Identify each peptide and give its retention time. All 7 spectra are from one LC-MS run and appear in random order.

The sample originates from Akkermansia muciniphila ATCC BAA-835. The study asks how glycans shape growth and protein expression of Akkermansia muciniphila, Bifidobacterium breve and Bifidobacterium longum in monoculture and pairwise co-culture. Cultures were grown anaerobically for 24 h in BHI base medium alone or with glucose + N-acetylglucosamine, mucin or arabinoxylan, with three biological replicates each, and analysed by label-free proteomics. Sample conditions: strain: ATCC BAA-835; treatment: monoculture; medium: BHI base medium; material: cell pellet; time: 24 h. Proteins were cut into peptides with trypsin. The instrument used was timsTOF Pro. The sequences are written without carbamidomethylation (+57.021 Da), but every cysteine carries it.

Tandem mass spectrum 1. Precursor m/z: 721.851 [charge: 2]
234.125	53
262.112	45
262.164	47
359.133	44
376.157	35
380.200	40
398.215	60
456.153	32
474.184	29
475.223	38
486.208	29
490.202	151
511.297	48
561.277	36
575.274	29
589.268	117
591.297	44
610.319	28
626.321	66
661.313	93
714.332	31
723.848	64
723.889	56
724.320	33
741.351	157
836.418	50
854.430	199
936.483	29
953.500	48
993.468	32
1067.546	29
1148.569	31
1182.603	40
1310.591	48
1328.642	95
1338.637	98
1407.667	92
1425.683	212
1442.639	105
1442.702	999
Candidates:
1. NFNNVLDDIHNK (prob. 99%)
Fragment annotation: 234.125 (a2), 359.133 (b3-NH3), 376.157 (b3), 380.200 (y3-H2O), 398.215 (y3), 490.202 (b4), 511.297 (y4), 561.277 (a5), 589.268 (b5), 591.297 (y10++), 626.321 (y5), 724.320 (y6-NH3), 741.351 (y6), 836.418 (y7-H2O), 854.430 (y7), 936.483 (y8-NH3), 953.500 (y8), 1067.546 (y9), 1328.642 (y11), 1442.702 (precursor)
RT (min): 16.5

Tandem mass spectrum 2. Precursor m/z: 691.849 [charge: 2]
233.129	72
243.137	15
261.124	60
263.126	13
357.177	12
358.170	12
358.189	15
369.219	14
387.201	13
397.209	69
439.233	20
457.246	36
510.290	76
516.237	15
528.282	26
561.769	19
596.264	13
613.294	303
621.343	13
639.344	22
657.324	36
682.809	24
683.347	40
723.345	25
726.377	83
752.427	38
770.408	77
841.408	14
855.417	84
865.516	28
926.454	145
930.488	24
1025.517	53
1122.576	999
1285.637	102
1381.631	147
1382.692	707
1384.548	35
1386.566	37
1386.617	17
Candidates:
1. PYPVAEIPEPDR (prob. 99%)
Fragment annotation: 233.129 (a2), 261.124 (b2), 358.170 (b3), 387.201 (y3), 397.209 (PVAE internal), 439.233 (b4-H2O), 457.246 (b4), 510.290 (PVAEI internal), 516.237 (y4), 528.282 (b5), 596.264 (y5-NH3), 613.294 (y5), 657.324 (b6), 683.347 (precursor-NH3++), 726.377 (y6), 770.408 (b7), 855.417 (y7), 926.454 (y8), 1025.517 (y9), 1122.576 (y10), 1285.637 (y11), 1382.692 (precursor)
RT (min): 16.1

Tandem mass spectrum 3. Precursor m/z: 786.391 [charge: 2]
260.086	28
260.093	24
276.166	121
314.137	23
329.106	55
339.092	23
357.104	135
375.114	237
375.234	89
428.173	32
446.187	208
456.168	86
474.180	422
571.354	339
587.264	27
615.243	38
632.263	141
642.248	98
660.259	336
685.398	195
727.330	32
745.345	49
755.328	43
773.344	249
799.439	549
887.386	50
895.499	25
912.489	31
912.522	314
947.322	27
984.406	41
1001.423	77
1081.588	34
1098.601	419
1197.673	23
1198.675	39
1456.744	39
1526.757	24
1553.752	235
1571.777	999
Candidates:
1. N[+0.9840]GSDVWLNNPVVTR (prob. 99%)
Fragment annotation: 260.086 (b3), 276.166 (y2), 357.104 (b4-H2O), 375.114 (b4), 375.234 (y3), 446.187 (a5), 456.168 (b5-H2O), 474.180 (b5), 571.354 (y5), 632.263 (a6), 642.248 (b6-H2O), 660.259 (b6), 685.398 (y6), 745.345 (a7), 755.328 (b7-H2O), 773.344 (b7), 799.439 (y7), 887.386 (b8), 895.499 (y8-NH3), 912.522 (y8), 984.406 (b9-NH3), 1001.423 (b9), 1098.601 (y9), 1197.673 (y10), 1456.744 (y13), 1571.777 (precursor)
RT (min): 19.6

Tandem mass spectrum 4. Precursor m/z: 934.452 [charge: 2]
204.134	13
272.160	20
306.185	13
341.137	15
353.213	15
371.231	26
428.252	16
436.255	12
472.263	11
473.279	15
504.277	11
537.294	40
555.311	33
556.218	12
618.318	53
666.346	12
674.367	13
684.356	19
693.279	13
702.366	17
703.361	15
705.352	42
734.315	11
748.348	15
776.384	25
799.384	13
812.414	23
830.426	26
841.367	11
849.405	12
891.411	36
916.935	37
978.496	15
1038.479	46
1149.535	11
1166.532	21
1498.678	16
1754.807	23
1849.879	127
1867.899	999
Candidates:
1. IGTVTTEQFDASNAQTGK (prob. 99%)
Fragment annotation: 204.134 (y2), 272.160 (b3), 353.213 (b4-H2O), 371.231 (b4), 504.277 (y5), 555.311 (b6-H2O), 618.318 (y6), 674.367 (a7), 684.356 (b7-H2O), 702.366 (b7), 705.352 (y7), 776.384 (y8), 812.414 (b8-H2O), 830.426 (b8), 849.405 (y16++), 891.411 (y9), 1038.479 (y10), 1149.535 (y11-NH3), 1166.532 (y11), 1754.807 (y17), 1867.899 (precursor)
RT (min): 12.8

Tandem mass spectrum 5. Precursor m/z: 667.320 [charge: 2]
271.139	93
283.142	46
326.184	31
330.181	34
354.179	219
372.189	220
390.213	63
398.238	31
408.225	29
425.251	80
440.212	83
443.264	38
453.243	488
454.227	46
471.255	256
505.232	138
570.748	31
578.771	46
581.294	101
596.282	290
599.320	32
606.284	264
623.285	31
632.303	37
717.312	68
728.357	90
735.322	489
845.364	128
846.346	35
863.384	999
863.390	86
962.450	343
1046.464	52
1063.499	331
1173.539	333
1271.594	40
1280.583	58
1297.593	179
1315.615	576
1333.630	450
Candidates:
1. AAQTVQETN[+0.9840]NTR (prob. 95%)
Fragment annotation: 271.139 (b3), 354.179 (b4-H2O), 372.189 (b4), 390.213 (y3), 453.243 (b5-H2O), 454.227 (b5-NH3), 471.255 (b5), 505.232 (y4), 596.282 (y10++), 599.320 (b6), 606.284 (y5), 623.285 (y11-NH3++), 717.312 (y6-H2O), 728.357 (b7), 735.322 (y6), 845.364 (y7-H2O), 846.346 (y7-NH3), 863.384 (y7), 962.450 (y8), 1046.464 (y9-NH3), 1063.499 (y9), 1173.539 (y10-H2O), 1333.630 (precursor)
RT (min): 6.6

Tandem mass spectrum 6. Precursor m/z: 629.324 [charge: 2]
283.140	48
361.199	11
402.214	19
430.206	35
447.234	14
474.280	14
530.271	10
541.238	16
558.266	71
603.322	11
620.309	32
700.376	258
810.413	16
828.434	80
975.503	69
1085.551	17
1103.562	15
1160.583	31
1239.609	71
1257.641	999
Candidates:
1. PGQFQPELWR (prob. 99%)
Fragment annotation: 283.140 (b3), 361.199 (y2), 402.214 (a4), 430.206 (b4), 474.280 (y3), 530.271 (a5), 541.238 (b5-NH3), 558.266 (b5), 603.322 (y4), 700.376 (y5), 828.434 (y6), 975.503 (y7), 1085.551 (y8-H2O), 1103.562 (y8), 1160.583 (y9), 1257.641 (precursor)
RT (min): 18.3

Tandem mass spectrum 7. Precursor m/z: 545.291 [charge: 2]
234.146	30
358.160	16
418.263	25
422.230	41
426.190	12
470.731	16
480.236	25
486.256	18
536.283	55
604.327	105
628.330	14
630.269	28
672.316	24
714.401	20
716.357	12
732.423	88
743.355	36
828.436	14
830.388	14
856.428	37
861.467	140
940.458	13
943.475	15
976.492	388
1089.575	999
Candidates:
1. IN[+0.9840]EKGEALSK (prob. 99%)
Fragment annotation: 234.146 (y2), 358.160 (b3), 418.263 (y4), 422.230 (y8-H2O++), 480.236 (y9-NH3++), 486.256 (b4), 536.283 (precursor-H2O++), 604.327 (y6), 672.316 (b6), 714.401 (y7-H2O), 732.423 (y7), 743.355 (b7), 856.428 (b8), 861.467 (y8), 943.475 (b9), 976.492 (y9), 1089.575 (precursor)
RT (min): 7.3